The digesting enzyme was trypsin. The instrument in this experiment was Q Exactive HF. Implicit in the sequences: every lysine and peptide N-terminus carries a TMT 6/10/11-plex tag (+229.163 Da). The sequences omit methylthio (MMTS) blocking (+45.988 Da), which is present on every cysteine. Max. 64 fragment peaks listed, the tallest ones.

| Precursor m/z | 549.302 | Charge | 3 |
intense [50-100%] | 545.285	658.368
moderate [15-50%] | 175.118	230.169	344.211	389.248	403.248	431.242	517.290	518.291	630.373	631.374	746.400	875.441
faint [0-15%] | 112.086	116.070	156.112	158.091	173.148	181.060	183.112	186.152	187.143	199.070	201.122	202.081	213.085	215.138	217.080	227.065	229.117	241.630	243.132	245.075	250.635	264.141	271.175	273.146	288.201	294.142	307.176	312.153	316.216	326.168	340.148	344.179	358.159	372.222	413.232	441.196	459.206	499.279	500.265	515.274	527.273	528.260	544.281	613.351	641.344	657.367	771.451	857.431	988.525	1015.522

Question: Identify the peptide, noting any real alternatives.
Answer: NSNILEDLETLR, probability 0.99

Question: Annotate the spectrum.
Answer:
  175.118 y1
  288.201 y2
  389.248 y3
  518.291 y4
  631.374 y5
  746.400 y6
  875.441 y7
  988.525 y8
  344.211 b1
  431.242 b2
  545.285 b3
  658.368 b4
  771.451 b5
  1015.522 b7
  158.091 y1-NH3
  271.175 y2-NH3
  372.222 y3-NH3
  857.431 y7-H2O
  413.232 b2-H2O
  527.273 b3-H2O
  528.260 b3-NH3
  641.344 b4-NH3
  316.216 a1
  403.248 a2
  517.290 a3
  630.373 a4
  187.143 internal TL-CO
  201.122 internal DL-CO
  202.081 internal SN
  215.138 internal TL
  217.080 internal ED-CO
  227.065 internal ED-H2O
  229.117 internal DL
  243.132 internal LE
  245.075 internal ED
  326.168 internal LET-H2O
  340.148 internal LED-H2O
  344.179 internal LET
  358.159 internal LED
  459.206 internal DLET
  112.086 R-NH3 immonium
  230.169 intact tag

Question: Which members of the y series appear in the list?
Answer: y1, y2, y3, y4, y5, y6, y7 and y8.